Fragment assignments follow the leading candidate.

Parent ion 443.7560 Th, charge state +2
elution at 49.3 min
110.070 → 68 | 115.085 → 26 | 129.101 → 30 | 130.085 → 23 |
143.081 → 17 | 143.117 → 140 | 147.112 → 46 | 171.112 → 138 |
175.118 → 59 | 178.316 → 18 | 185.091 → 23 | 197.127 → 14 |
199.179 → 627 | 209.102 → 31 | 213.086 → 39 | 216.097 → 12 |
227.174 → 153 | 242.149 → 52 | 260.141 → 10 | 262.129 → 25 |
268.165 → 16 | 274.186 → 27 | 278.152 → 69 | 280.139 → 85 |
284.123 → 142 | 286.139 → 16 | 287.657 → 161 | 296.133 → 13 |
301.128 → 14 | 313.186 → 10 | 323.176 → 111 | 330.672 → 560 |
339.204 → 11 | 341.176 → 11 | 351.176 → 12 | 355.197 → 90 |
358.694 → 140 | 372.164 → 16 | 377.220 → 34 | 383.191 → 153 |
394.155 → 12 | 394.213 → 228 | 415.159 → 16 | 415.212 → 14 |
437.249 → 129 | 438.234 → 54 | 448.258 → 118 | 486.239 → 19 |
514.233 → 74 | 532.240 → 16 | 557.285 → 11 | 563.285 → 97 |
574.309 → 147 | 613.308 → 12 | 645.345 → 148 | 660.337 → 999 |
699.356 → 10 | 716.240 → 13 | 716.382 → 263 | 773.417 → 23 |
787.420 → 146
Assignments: y1 +K (147.112) | y2 +M (278.152) | y3 +V (377.220) | y4 +A (448.258) | y5 +D (563.285) | y6 +P (660.337) | y6 2+ (330.672) | y7 +L (773.417) | b2 +LL (227.174) | y1-H2O (129.101) | y1-NH3 (130.085) | y2-H2O (260.141) | a2 (199.179) | int. AV-CO (143.117) | int. AV (171.112) | int. PD-CO (185.091) | int. PD (213.086) | int. PDA (284.123) | int. DAV (286.139) | int. PDAV (383.191) | int. PDAVM (514.233)
ID: LLPDAVMK (99%)
PTMs: none | Molecular formula: C40H71N9O11S | Precursor error: -2.2 ppm | Intensity explained: 61% | Cleavages seen: 7 of 7 | Neutral mass: 885.497 Da | Residues whose order the peaks leave open: none

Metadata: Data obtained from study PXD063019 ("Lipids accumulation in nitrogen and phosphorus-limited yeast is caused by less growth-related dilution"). Organisms in this study: Yarrowia lipolytica and Rhodotorula toruloides. Sample details: strain: IFO0880; material: cells; method: label-free data-dependent acquisition, Orbitrap Fusion Lumos. Digested with trypsin. Fragmented using HCD.